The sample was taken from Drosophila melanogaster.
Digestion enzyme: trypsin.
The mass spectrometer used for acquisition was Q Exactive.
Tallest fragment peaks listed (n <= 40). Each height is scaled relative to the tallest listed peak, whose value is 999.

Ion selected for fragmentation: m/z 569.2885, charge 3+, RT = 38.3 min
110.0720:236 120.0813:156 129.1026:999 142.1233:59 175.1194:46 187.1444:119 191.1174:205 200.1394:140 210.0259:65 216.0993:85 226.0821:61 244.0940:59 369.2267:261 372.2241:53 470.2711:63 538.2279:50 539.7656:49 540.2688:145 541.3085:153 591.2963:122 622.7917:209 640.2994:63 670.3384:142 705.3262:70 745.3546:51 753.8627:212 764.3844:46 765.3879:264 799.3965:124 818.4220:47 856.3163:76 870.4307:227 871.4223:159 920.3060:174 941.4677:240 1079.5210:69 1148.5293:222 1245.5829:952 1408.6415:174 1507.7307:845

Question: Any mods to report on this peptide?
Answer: No.

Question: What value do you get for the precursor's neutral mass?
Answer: Subtract 1.00728 from the m/z and multiply the result by 3: 1704.844 Da.

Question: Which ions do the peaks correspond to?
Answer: 110.0720 imm. H; 175.1194 y1; 200.1394 b2; 369.2267 y3; 470.2711 y4; 539.7656 y10^2; 541.3085 y5; 745.3546 y14-NH3^2; 753.8627 y14^2; 765.3879 b7; 799.3965 y7; 818.4220 b8-H2O; 870.4307 y8; 941.4677 y9; 1148.5293 b11-NH3

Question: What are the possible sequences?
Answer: AKVEAEHAAEEATPPR
Est. probability: 99%

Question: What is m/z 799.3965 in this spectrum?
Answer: m/z 799.3965 represents y7, namely the last 7 residues (EEATPPR), charge 1+.

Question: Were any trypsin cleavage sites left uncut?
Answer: It contains 1, located after K2.

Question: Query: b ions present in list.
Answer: b2 and b7.